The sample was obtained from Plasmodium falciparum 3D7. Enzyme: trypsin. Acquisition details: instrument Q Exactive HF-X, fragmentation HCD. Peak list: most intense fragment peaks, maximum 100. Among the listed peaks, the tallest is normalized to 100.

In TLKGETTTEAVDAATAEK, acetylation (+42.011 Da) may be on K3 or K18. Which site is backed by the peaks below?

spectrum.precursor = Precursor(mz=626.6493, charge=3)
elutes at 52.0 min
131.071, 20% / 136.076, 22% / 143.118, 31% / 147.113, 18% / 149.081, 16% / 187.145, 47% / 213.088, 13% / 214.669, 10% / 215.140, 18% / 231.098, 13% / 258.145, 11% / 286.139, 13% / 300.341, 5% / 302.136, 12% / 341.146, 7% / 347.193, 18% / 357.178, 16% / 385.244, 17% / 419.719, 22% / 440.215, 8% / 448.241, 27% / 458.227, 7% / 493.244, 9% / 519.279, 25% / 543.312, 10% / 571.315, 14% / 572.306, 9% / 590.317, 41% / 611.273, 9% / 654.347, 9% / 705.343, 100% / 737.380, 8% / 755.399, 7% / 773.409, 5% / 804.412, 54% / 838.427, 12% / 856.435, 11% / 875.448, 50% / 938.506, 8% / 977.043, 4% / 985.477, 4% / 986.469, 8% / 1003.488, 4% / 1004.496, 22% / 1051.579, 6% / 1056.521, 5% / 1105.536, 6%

The answer is K3, corresponding to TLK(ac)GETTTEAVDAATAEK. The ions y7 at 705.343, y8 at 804.412 and y9 at 875.448 fit K3 and not K18.

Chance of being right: 90%
What each peak is: y1 at 147.113 | y3 at 347.193 | y4 at 448.241 | y5 at 519.279 | y6 at 590.317 | y7 at 705.343 | y8 at 804.412 | y9 at 875.448 | y10 at 1004.496 | y11 at 1105.536 | b2 at 215.140 | b3 at 385.244 | b5 at 571.315 | b7 at 773.409 | b9 at 1003.488 | y2-H2O at 258.145 | y6-H2O at 572.306 | b6-H2O at 654.347 | b7-H2O at 755.399 | b8-H2O at 856.435 | b9-H2O at 985.477 | b9-NH3 at 986.469 | b9-H2O++ at 493.244 | b10-H2O at 1056.521 | a2 at 187.145 | a5 at 543.312 | internal-ET-H2O at 213.088 | internal-ET at 231.098 | internal-AVD at 286.139 | internal-TEA at 302.136 | internal-K(ac)GE at 357.178 | internal-K(ac)GET at 458.227 | imm. K(ac) at 143.118